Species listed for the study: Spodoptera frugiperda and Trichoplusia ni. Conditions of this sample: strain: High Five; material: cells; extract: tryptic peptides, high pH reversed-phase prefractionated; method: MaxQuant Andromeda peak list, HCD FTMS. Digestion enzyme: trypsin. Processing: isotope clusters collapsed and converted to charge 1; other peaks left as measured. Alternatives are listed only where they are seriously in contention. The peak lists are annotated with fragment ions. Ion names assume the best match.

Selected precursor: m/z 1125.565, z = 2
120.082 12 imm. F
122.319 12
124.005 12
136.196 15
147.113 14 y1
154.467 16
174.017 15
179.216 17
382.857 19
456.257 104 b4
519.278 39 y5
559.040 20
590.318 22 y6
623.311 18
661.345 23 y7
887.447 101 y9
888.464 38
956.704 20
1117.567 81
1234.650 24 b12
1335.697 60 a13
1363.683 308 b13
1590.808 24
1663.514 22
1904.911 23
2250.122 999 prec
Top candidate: RIADALTFSTSAEPEAAGDSLK (prob. 90%)
Modified residues: none
Chemical formula: C96H156N26O36
Explained intensity: 83%
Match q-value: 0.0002
From protein: Ankyrin repeat and LEM domain-containing protein 2-like (LOC113499885, A0A7E5W6Y9)
Protein's organism: Trichoplusia ni
Observed mass: 2249.115 Da